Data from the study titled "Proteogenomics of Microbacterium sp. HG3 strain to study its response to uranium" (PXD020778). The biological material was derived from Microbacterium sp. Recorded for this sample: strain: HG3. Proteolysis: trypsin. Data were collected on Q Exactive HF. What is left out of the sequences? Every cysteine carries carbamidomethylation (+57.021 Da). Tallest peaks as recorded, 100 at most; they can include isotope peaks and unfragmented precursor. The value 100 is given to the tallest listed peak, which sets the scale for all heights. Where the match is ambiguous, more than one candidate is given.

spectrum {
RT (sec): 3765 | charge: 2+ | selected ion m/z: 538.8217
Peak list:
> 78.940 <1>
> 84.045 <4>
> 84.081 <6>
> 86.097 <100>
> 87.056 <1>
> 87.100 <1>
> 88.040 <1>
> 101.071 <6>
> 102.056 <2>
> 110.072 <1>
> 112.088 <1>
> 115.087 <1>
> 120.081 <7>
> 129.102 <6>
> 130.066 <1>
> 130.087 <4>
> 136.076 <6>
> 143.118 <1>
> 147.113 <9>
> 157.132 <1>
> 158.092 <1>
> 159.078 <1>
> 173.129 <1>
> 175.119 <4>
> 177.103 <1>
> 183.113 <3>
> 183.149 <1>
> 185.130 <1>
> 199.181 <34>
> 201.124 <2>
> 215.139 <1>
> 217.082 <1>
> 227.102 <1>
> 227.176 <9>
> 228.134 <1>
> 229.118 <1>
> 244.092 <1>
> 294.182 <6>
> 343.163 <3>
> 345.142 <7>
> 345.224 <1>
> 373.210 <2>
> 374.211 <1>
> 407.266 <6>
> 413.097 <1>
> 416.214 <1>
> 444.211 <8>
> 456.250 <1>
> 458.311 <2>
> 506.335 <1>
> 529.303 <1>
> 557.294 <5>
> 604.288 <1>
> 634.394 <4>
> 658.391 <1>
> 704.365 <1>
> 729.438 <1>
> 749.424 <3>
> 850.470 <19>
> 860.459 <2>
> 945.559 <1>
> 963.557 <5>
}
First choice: ILTDQVIFK
Match probability: 99%
Other contenders: none
Modified residues: none
Molecular formula: C51H85N11O14
Backbone bonds with an ion: 8 of 8
Order not shown by the fragments: none
Ions assigned: 147.113 = y1 | 294.182 = y2 | 407.266 = y3 | 506.335 = y4 | 634.394 = y5 | 749.424 = y6 | 850.470 = y7 | 963.557 = y8 | 227.176 = b2 | 129.102 = y1-18 | 130.087 = y1-17 | 199.181 = a2 | 215.139 = internal-LT | 217.082 = internal-TD | 228.134 = internal-QV | 244.092 = internal-DQ | 343.163 = internal-DQV | 345.142 = internal-TDQ | 444.211 = internal-TDQV | 456.250 = internal-DQVI | 84.045 = Imm-Q-17 | 84.081 = Imm-K-17 | 86.097 = Imm-L/I | 88.040 = Imm-D | 101.071 = Imm-Q | 120.081 = Imm-F | 87.100 = Imm-L/I+i